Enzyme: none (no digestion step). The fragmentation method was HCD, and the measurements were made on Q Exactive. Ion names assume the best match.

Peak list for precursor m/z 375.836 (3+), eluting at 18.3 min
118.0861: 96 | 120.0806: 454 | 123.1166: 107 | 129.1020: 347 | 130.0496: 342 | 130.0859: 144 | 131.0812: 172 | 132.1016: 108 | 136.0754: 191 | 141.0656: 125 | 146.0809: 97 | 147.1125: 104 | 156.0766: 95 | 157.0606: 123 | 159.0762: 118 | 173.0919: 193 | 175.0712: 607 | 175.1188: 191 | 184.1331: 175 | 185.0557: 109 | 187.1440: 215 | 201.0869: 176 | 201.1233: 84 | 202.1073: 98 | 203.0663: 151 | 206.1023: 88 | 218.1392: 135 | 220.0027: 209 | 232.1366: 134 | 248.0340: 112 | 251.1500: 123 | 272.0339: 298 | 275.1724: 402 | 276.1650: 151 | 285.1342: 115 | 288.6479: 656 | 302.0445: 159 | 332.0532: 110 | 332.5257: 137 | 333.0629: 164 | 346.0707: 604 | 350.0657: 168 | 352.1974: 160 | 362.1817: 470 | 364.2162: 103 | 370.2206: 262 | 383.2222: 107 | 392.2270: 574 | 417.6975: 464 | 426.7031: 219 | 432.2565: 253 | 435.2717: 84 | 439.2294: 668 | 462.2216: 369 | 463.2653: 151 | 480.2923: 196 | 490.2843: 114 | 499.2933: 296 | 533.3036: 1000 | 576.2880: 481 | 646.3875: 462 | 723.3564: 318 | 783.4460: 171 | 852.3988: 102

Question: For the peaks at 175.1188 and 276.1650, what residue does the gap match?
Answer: Gap: 101.0462 | Match: threonine (T) | Residue mass: 101.0477

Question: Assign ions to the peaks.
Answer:
imm. F	120.0806
imm. Y	136.0754
a2	175.0712
y1	175.1188
b2-18	185.0557
b2	203.0663
y2	276.1650
y4^2	288.6479
y5^2	362.1817
y6-18^2	417.6975
y6^2	426.7031
y3	439.2294
y7^2	462.2216
y4	576.2880
y5	723.3564
y6	852.3988

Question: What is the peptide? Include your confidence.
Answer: DSAEFHYTR
Confidence in the match: 99%

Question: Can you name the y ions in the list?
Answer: y1, y2, y3, y4, y5, y6 and y7.

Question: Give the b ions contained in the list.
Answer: b2.

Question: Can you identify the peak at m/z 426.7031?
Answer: The signal at m/z 426.7031 corresponds to y6^2, namely the last 6 residues (EFHYTR), charge 2+.

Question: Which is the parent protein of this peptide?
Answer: Zinc finger and BTB domain-containing protein 43 (ZBTB43, O43298), residues 221 to 229.